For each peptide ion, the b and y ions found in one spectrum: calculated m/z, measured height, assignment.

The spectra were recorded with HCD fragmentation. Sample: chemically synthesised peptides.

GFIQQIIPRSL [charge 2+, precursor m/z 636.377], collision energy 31
[132.102, 50] "y1+"
[205.097, 50] "b2+"
[318.181, 60] "b3+"
[375.235, 40] "y3+"
[413.761, 20] "y7++"
[446.240, 190] "b4+"
[472.288, 1000] "y4+"
[574.298, 80] "b5+"
[585.372, 620] "y5+"
[687.382, 120] "b6+"
[698.456, 640] "y6+"
[800.466, 50] "b7+"
[826.515, 970] "y7+"
[954.573, 30] "y8+"

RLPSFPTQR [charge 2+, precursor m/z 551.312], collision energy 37
[175.119, 520] "y1+"
[270.192, 190] "b2+"
[303.178, 50] "y2+"
[349.703, 10] "b6++"
[400.227, 20] "b7++"
[404.225, 20] "y3+"
[416.719, 130] "y7++"
[454.277, 140] "b4+"
[473.261, 10] "y8++"
[501.278, 240] "y4+"
[601.346, 600] "b5+"
[648.346, 120] "y5+"
[698.398, 20] "b6+"
[735.378, 180] "y6+"
[799.446, 150] "b7+"
[832.431, 1000] "y7+"
[927.505, 130] "b8+"
[945.515, 380] "y8+"

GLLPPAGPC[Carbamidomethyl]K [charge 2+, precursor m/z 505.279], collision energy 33
[147.113, 40] "y1+"
[171.113, 210] "b2+"
[284.197, 50] "b3+"
[315.157, 180] "y6++"
[363.684, 900] "y7++"
[404.196, 40] "y3+"
[420.226, 10] "y8++"
[461.218, 90] "y4+"
[532.255, 80] "y5+"
[629.308, 440] "y6+"
[726.360, 1000] "y7+"
[839.444, 40] "y8+"

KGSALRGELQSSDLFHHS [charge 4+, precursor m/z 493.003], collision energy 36
[106.050, 620] "y1+"
[186.124, 80] "b2+"
[190.587, 20] "y3++"
[243.109, 1000] "y2+"
[264.122, 100] "y4++"
[320.664, 120] "y5++"
[344.193, 40] "b4+"
[376.544, 20] "b11+++"
[378.177, 40] "y6++"
[380.168, 480] "y3+"
[400.225, 600] "b8++"
[421.693, 40] "y7++"
[456.767, 840] "b9++"
[457.277, 400] "b5+"
[520.796, 300] "b10++"
[527.236, 360] "y4+"
[564.312, 120] "b11++"
[607.828, 40] "b12++"
[640.320, 160] "y5+"
[650.302, 60] "y11++"
[665.341, 200] "b13++"
[755.347, 140] "y6+"
[799.442, 80] "b8+"
[842.379, 60] "y7+"
[912.526, 100] "b9+"
[929.411, 60] "y8+"

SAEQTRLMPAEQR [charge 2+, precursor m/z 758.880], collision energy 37
[159.076, 210] "b2+"
[175.119, 440] "y1+"
[288.119, 110] "b3+"
[303.178, 1000] "y2+"
[416.178, 30] "b4+"
[432.220, 30] "y3+"
[517.225, 30] "b5+"
[551.295, 40] "y9++"
[600.310, 660] "y5+"
[615.325, 290] "y10++"
[673.326, 170] "b6+"
[731.350, 350] "y6+"
[786.410, 150] "b7+"
[844.435, 360] "y7+"
[917.451, 410] "b8+"
[1085.541, 240] "b10+"
[1214.583, 540] "b11+"
[1342.642, 100] "b12+"

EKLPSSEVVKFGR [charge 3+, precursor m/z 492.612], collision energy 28
[258.145, 40] "b2+"
[353.224, 130] "y6++"
[371.229, 120] "b3+"
[379.209, 50] "y3+"
[461.261, 30] "y8++"
[504.777, 70] "y9++"
[507.304, 60] "y4+"
[553.304, 1000] "y10++"
[606.372, 60] "y5+"
[609.846, 310] "y11++"
[705.441, 30] "y6+"
[921.515, 20] "y8+"
[1008.547, 30] "y9+"

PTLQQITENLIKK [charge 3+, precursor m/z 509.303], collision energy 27
[147.113, 130] "y1+"
[199.108, 180] "b2+"
[275.208, 150] "y2+"
[308.213, 60] "y5++"
[312.192, 50] "b3+"
[372.734, 50] "y6++"
[388.292, 140] "y3+"
[423.258, 210] "y7++"
[440.250, 260] "b4+"
[479.800, 70] "y8++"
[501.376, 90] "y4+"
[543.830, 60] "y9++"
[568.309, 890] "b5+"
[607.859, 160] "y10++"
[615.419, 270] "y5+"
[664.401, 560] "y11++"
[681.393, 200] "b6+"
[714.925, 660] "y12++"
[744.461, 380] "y6+"
[782.441, 40] "b7+"
[845.509, 1000] "y7+"
[911.483, 30] "b8+"
[958.593, 120] "y8+"
[1025.526, 60] "b9+"
[1086.652, 60] "y9+"
[1138.610, 30] "b10+"

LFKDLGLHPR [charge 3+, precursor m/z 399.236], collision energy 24
[175.119, 40] "y1+"
[205.119, 120] "y3++"
[261.160, 80] "b2+"
[261.661, 30] "y4++"
[272.172, 340] "y2+"
[290.172, 50] "y5++"
[346.714, 250] "y6++"
[404.227, 160] "y7++"
[409.231, 210] "y3+"
[462.769, 50] "b8++"
[468.275, 1000] "y8++"
[504.282, 120] "b4+"
[522.315, 30] "y4+"
[541.809, 600] "y9++"
[579.336, 180] "y5+"
[674.387, 80] "b6+"
[692.420, 120] "y6+"
[787.471, 50] "b7+"
[807.447, 270] "y7+"

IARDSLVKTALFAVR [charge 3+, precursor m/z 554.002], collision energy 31
[175.119, 156] "y1+"
[185.128, 44] "b2+"
[274.187, 22] "y2+"
[303.192, 22] "y5++"
[345.224, 133] "y3+"
[389.235, 22] "y7++"
[442.272, 44] "b8++"
[453.282, 200] "y8++"
[456.257, 67] "b4+"
[492.293, 533] "y4+"
[492.795, 311] "b9++"
[528.314, 178] "b10++"
[543.289, 67] "b5+"
[584.856, 44] "b11++"
[602.874, 22] "y11++"
[605.377, 533] "y5+"
[656.373, 511] "b6+"
[658.390, 44] "b12++"
[676.414, 600] "y6+"
[755.441, 1000] "b7+"
[777.462, 933] "y7+"
[883.536, 267] "b8+"
[905.557, 178] "y8+"

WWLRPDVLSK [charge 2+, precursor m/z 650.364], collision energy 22
[147.113, 438] "y1+"
[234.145, 899] "y2+"
[347.229, 214] "y3+"
[373.166, 191] "b2+"
[446.297, 978] "y4+"
[477.253, 101] "b7++"
[486.250, 56] "b3+"
[533.795, 124] "b8++"
[557.324, 56] "y9++"
[577.311, 247] "b9++"
[642.351, 933] "b4+"
[658.377, 169] "y6+"
[854.431, 1000] "b6+"
[927.562, 236] "y8+"
[953.499, 292] "b7+"
[1066.583, 843] "b8+"
[1153.615, 449] "b9+"